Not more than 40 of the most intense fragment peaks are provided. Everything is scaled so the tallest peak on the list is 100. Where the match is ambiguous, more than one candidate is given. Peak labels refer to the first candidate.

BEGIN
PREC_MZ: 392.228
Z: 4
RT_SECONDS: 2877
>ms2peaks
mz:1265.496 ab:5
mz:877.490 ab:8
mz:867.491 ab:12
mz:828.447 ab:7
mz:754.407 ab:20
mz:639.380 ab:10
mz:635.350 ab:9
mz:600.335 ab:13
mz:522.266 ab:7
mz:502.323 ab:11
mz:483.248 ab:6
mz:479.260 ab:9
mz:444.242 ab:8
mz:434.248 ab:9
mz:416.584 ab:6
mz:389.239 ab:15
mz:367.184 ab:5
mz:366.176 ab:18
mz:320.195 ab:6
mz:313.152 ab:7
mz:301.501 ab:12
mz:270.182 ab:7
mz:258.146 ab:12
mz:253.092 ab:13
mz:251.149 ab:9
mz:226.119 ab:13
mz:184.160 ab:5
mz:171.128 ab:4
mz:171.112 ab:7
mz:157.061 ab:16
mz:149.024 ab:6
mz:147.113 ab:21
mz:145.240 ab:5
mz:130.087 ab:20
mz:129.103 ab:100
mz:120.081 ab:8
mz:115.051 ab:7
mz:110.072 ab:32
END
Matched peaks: immonium H (110.07), y1-H2O (129.10), y1-NH3 (130.09), y1 (147.11), y2-H2O (258.15), int. LGV (270.18), y5++ (320.20), int. IDH (366.18), y3 (389.24), y7++ (434.25), int. SDKL (444.24), int. IDHL (479.26), y4 (502.32), b6 (600.34), y5 (639.38), y6 (754.41), y7 (867.49)
Candidate peptides:
1. VSDKLGVIDHLLEK (almost certain, 99%)
Molecular formula: C70H120N18O22; Theoretical neutral mass: 1564.8825 Da; Bonds covered: 7 of 13; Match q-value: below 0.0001; Organism: Streptomyces peucetius

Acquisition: The sample was obtained from Streptomyces peucetius subsp. caesius. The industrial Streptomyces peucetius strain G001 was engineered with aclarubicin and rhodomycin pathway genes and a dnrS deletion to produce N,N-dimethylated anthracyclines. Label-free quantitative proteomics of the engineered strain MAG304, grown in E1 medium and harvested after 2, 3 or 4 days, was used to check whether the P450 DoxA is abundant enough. Digestion protease: trypsin. The fragmentation method was HCD, and the measurements were made on Q Exactive HF.